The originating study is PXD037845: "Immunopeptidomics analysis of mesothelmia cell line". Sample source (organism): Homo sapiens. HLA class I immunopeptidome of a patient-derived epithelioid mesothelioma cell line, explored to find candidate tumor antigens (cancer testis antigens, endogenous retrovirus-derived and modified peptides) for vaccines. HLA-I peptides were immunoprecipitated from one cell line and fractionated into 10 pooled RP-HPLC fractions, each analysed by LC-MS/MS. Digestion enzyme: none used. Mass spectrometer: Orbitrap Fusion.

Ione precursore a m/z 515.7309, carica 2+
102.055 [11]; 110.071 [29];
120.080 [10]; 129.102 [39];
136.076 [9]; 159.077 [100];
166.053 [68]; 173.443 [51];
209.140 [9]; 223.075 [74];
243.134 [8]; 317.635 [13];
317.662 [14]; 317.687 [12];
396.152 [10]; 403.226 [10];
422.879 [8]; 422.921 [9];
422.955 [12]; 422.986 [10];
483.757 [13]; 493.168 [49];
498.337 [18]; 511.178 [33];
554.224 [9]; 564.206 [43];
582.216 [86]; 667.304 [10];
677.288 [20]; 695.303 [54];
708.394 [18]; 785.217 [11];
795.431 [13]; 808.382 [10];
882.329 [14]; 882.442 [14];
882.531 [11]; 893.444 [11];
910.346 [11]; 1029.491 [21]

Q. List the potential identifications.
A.
#1 EEHDALIGM[Oxidation] (confidence 99%)

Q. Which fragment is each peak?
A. 102.055 a1 | 110.071 imm H | 159.077 y2-64 | 166.053 y1 | 223.075 y2 | 396.152 b3 | 493.168 b4-18 | 511.178 b4 | 554.224 a5 | 564.206 b5-18 | 582.216 b5 | 667.304 a6 | 677.288 b6-18 | 695.303 b6 | 808.382 b7

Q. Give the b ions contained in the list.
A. b3, b4, b5, b6 and b7.

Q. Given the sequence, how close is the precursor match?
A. Error +3.4 ppm vs. calculated m/z 515.7291.

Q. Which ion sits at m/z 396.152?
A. Peak m/z 396.152 -> b3: the first 3 residues (EEH), charge 1+.

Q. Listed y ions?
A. y1 and y2.